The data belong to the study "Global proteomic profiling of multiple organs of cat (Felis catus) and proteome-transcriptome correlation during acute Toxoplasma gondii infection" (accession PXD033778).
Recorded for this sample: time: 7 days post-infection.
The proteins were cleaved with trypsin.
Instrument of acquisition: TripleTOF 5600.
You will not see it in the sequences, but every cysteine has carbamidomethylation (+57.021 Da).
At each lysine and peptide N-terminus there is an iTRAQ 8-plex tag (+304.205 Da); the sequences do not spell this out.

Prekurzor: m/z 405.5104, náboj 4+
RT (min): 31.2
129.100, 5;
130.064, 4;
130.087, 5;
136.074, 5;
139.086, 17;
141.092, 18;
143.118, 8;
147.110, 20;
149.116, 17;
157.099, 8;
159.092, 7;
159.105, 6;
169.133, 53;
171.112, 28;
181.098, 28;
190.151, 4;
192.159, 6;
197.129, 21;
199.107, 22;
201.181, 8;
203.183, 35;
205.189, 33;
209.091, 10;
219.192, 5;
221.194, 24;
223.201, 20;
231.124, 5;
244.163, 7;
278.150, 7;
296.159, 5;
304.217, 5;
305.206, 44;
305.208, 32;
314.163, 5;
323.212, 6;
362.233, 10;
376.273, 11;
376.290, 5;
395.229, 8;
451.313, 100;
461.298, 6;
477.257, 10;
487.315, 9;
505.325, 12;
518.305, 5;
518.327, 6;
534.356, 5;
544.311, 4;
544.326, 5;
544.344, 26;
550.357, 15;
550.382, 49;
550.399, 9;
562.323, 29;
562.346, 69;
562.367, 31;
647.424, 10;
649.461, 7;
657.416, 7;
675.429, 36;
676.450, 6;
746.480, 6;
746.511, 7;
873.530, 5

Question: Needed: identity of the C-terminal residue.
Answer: Lysine (K).

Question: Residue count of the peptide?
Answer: A total of 10 residues.

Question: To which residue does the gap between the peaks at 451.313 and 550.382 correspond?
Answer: A gap of 99.069 fits valine (V), residue mass 99.068.

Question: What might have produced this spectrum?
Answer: VTGIPTPVVK
Match confidence: 99%

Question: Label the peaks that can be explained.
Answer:
- 451.313: y1
- 562.346: b3
- 550.382: y2
- 675.429: b4
- 305.208: intact tag
- 505.325: b2
- 487.315: b2-H2O
- 278.150: internal PTP-H2O
- 657.416: b4-H2O
- 296.159: internal PTP
- 534.356: a3
- 873.530: b6